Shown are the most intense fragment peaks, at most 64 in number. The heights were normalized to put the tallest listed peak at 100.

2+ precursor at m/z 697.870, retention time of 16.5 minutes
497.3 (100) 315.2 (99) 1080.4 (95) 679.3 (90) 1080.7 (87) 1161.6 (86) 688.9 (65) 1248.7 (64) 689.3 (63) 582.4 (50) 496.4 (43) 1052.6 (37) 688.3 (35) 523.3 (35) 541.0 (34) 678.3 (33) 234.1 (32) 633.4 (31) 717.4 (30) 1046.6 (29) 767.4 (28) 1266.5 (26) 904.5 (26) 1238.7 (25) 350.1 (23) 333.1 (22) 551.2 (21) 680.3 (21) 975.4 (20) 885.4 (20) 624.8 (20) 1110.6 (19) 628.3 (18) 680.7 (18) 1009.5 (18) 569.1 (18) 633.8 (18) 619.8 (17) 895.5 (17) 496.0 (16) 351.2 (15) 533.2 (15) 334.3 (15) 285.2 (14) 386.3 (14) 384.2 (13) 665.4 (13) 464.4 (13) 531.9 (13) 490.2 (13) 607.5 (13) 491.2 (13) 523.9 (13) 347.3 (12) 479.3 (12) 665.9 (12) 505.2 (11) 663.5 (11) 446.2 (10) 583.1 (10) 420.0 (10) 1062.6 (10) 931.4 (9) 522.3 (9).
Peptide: RPPISSEQNAPAK
Probability correct: 99%
Formula: C59H99N19O20
Monoisotopic mass: 1393.7314 Da
Matched intensity: 26%
Cleavages seen: 8 of 12
Protein match: Uncharacterized protein (AB1Y20_018413, A0AB34JPW3)
Residues: 349-361
Observed mass: 1393.725 Da
Order not shown by the fragments: P2-I4, S6-E7, P11-A12
Matched peaks: 315.2 [y3] | 688.9 [parent-H2O²⁺] | 1248.7 [b12] | 541.0 [b10²⁺] | 767.4 [b7] | 1238.7 [y12] | 551.2 [b5] | 624.8 [b12²⁺] | 628.3 [y6] | 1009.5 [b9] | 619.8 [y12²⁺] | 895.5 [b8] | 386.3 [y4] | 384.2 [b7²⁺] | 464.4 [b4] | 1062.6 [b10-H2O] | 931.4 [y9]

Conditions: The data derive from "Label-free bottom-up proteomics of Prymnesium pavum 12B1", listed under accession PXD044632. Derived from Prymnesium parvum. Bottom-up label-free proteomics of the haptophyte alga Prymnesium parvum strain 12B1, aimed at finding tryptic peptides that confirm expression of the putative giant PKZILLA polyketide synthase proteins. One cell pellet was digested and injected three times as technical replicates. Sample conditions: strain: 12B1; material: lyophilized cell pellet; extract: tryptic peptides (urea/SDS lysate). Digested with trypsin. MS2 spectra: CID, acquired on Orbitrap Fusion. Low-resolution MS/MS; allow 0.5 m/z on fragment masses.